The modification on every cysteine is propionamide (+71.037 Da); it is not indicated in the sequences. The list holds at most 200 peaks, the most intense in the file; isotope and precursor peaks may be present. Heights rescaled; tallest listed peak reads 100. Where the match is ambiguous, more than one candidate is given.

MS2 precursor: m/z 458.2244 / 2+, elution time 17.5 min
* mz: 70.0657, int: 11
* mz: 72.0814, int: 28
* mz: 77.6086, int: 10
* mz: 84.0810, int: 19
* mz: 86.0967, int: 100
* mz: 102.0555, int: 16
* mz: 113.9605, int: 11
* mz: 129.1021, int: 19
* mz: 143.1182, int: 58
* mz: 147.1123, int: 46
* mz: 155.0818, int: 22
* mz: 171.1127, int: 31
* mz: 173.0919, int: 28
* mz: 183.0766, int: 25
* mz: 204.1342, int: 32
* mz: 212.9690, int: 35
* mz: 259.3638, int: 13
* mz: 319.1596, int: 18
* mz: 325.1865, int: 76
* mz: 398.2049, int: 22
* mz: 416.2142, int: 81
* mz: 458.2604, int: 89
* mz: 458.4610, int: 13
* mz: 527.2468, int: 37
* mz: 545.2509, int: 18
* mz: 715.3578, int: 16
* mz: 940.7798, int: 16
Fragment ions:
147.1123 y1
204.1342 y2
319.1596 y3
416.2142 y4
545.2509 y5
715.3578 y7
129.1021 y1-H2O
398.2049 y4-H2O
527.2468 y5-H2O
183.0766 b2-H2O
102.0555 a1
173.0919 a2
143.1182 int(GI-CO)
171.1127 int(GI)
70.0657 imm P
84.0810 imm K-NH3
86.0967 imm L/I
Best hit: EAGIEPN[Deamidated]GK
Confidence: near certain, 99%
Modified residues: deamidation on N7 | Elemental formula: C38H62N10O16 | Calculated monoisotopic mass: 914.4345 Da | Precursor mass error: -0.3 ppm | Cleavages seen: 6 of 8 | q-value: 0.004 | Neutral mass: 914.434 Da | Order taken from the database: E1-A2, G3-I4

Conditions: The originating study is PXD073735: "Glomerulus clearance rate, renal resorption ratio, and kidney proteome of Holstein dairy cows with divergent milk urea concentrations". Taxon: Bos taurus. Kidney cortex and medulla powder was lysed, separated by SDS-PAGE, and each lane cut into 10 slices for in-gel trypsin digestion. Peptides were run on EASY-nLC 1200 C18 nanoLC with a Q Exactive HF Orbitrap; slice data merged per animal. Proteolysis: trypsin. The spectra were recorded on Q Exactive HF.